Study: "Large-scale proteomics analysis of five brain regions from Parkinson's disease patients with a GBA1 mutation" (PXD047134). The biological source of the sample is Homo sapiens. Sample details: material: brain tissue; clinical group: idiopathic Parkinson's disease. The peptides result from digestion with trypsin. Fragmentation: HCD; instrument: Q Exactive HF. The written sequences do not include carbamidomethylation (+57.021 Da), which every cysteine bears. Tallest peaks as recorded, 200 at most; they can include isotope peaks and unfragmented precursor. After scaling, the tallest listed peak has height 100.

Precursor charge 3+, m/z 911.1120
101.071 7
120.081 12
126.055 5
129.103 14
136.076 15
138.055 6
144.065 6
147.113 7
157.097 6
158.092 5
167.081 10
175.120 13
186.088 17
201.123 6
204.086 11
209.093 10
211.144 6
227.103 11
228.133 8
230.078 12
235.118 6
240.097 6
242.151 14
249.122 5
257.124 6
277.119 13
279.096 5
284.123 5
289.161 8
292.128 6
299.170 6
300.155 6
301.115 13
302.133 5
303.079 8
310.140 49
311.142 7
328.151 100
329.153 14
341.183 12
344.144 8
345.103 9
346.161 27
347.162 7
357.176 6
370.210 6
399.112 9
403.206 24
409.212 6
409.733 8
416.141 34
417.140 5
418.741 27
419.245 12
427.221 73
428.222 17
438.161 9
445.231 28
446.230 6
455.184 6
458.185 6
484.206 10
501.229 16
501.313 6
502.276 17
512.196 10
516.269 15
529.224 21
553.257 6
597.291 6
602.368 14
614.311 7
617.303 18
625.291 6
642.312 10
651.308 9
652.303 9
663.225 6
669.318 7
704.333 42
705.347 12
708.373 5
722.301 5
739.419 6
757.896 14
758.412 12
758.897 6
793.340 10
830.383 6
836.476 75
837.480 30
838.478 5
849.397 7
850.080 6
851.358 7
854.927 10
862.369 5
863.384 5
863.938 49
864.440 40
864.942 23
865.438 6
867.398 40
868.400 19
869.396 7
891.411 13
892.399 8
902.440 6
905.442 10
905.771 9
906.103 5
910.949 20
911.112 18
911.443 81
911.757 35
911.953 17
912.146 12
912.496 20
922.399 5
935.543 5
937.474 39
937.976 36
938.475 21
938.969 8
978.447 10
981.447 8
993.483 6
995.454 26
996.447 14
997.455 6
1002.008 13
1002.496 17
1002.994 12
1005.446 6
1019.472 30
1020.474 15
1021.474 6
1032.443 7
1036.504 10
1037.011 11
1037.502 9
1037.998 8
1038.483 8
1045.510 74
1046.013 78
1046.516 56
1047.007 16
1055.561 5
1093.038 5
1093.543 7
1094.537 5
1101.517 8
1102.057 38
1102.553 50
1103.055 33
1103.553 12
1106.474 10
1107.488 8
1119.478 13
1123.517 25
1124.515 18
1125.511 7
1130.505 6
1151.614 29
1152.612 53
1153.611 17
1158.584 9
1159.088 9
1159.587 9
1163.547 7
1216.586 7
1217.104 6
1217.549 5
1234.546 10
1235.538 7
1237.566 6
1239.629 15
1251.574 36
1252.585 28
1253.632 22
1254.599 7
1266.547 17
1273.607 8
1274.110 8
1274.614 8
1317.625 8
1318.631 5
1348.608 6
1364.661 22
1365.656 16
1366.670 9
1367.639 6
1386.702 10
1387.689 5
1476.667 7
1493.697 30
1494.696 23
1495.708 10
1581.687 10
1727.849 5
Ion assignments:
* 147.113 = y(1) +K
* 501.313 = y(4) +TRP
* 602.368 = y(5) +T
* 739.419 = y(6) +H
* 370.210 = y(6)(2+)
* 836.476 = y(7) +P
* 418.741 = y(7)(2+)
* 935.543 = y(8) +V
* 1239.629 = y(11) +GSC
* 1386.702 = y(12) +F
* 757.896 = y(13)(2+) +K
* 863.938 = y(15)(2+) +PD
* 937.474 = y(16)(2+) +F
* 1002.008 = y(17)(2+) +E
* 1045.510 = y(18)(2+) +S
* 1102.057 = y(19)(2+) +L
* 1158.584 = y(20)(2+) +L
* 1273.607 = y(22)(2+) +DD
* 186.088 = b(2) +AN
* 301.115 = b(3) +D
* 416.141 = b(4) +D
* 529.224 = b(5) +L
* 642.312 = b(6) +L
* 1005.446 = b(9) +SEF
* 1217.549 = b(11) +PD
* 129.103 = y(1)-18
* 242.151 = y(4)-18(2+)
* 409.733 = y(7)-18(2+)
* 854.927 = y(15)-18(2+)
* 993.483 = y(17)-17(2+)
* 1036.504 = y(18)-18(2+)
* 1093.038 = y(19)-18(2+)
* 399.112 = b(4)-17
* 512.196 = b(5)-17
* 625.291 = b(6)-17
* 158.092 = a(2)
* 501.229 = a(5)
* 905.442 = p-17(3+)
* 911.112 = p(3+)
* 292.128 = int FGS
* 341.183 = int PDK
* 344.144 = int DDL
* 345.103 = int NDD
* 120.081 = imm. F
* 419.245 = y(7)(2+) iso1
* 837.480 = y(7) iso1
* 838.478 = y(7) iso2
* 864.440 = y(15)(2+) iso1
* 864.942 = y(15)(2+) iso2
* 865.438 = y(15)(2+) iso3
* 905.771 = p-17(3+) iso1
* 906.103 = p-17(3+) iso2
* 937.976 = y(16)(2+) iso1
* 938.475 = y(16)(2+) iso2
* 938.969 = y(16)(2+) iso3
* 1037.011 = y(18)-18(2+) iso1
* 1046.013 = y(18)(2+) iso1
* 1046.516 = y(18)(2+) iso2
* 1093.543 = y(19)-18(2+) iso1
* 1102.553 = y(19)(2+) iso1
* 1103.055 = y(19)(2+) iso2
* 1103.553 = y(19)(2+) iso3
* 1159.088 = y(20)(2+) iso1
* 1159.587 = y(20)(2+) iso2
* 1274.110 = y(22)(2+) iso1
* 1274.614 = y(22)(2+) iso2
Assignment: ANDDLLSEFPDKFGSCVPHTTRPK
Confidence: almost certain
Other possibilities: n/a
Mass error: +2.6 ppm
Organism: Homo sapiens
Observed mass: 2730.314 Da
Stretches of unproven order: A1-N2, P10-D11, G14-C16, T21-P23